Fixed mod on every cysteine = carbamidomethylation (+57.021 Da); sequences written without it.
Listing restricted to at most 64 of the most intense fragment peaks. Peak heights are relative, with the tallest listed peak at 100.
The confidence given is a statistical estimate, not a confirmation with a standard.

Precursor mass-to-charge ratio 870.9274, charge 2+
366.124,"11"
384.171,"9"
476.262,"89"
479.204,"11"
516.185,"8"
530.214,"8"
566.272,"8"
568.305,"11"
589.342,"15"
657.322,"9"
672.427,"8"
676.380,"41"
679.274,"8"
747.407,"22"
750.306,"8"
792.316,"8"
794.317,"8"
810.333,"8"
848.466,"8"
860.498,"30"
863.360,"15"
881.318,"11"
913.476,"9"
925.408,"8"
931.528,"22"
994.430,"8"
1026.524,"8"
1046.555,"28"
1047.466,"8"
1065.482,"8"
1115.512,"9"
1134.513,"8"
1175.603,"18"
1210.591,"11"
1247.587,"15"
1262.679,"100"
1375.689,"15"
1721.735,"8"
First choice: SDYISEDALASLPGFR (confident)
Chemical formula: C77H117N19O27
Monoisotopic mass: 1739.8366 Da
Mass error: +2.1 ppm
Matched intensity: 57%
Cleavages seen: 10 of 15
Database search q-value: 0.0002
Protein: Glycerophosphocholine cholinephosphodiesterase ENPP6 (Enpp6, Q8BGN3)
Species: Mus musculus
Measured neutral mass: 1739.840 Da
Order taken from the database: S1-Y3, P13-R16
Assignments:
ion	m/z
y4	476.26
y6	676.38
y8	860.50
y10	1046.56
y7	747.41
y9	931.53
y11	1175.60
y5	589.34
b12-H2O	1247.59
y13	1375.69
b3	366.12
b4	479.20
b7-H2O	792.32
b9	994.43
b10-H2O	1047.47
b10	1065.48
b11-H2O	1134.51

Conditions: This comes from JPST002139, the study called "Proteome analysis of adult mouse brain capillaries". In terms of species, the sample is from Mus musculus. Brain capillary fractions isolated from single mouse brains and whole brain lysates; trypsin digestion with phase transfer surfactant; nanoLC on TripleTOF, information-dependent acquisition (IDA) and DIA/SWATH for quantification. Sample details: time: adult. The protease used was trypsin. Which instrument? TripleTOF 5600.